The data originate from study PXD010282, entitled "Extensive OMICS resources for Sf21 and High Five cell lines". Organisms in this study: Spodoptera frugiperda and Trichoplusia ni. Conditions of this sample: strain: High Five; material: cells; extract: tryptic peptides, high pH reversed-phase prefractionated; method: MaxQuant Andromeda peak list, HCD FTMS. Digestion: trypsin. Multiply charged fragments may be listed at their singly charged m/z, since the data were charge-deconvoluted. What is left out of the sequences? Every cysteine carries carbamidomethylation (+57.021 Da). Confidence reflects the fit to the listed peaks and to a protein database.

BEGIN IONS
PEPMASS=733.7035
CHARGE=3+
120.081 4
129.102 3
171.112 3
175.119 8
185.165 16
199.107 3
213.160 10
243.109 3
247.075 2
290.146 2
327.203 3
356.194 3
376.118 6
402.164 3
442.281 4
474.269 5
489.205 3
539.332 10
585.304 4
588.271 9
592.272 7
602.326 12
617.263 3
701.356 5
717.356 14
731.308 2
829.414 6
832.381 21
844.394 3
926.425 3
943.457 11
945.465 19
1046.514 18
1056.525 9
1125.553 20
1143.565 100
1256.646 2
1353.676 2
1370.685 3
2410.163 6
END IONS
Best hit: VIMDELQNLPTLDDQALDR
Confidence: 99%
Mods: none
Error: -0.1 ppm
Backbone bonds with an ion: 14 of 18
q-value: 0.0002
Order taken from the database: V1-I2, M3-E5, A16-L17
Assigned peaks:
m/z 175.119: y1
m/z 290.146: y2
m/z 474.269: y4
m/z 602.326: y5
m/z 717.356: y6
m/z 832.381: y7
m/z 945.465: y8
m/z 1046.514: y9
m/z 1143.565: y10
m/z 1256.646: y11
m/z 1370.685: y12
m/z 213.160: b2
m/z 588.271: b5
m/z 701.356: b6
m/z 829.414: b7
m/z 943.457: b8
m/z 585.304: y5-17
m/z 1125.553: y10-18
m/z 1353.676: y12-17
m/z 926.425: b8-17
m/z 185.165: a2
m/z 171.112: int. PT-28
m/z 199.107: int. PT
m/z 243.109: int. QN
m/z 247.075: int. MD
m/z 356.194: int. LQN
m/z 376.118: int. MDE
m/z 489.205: int. IMDE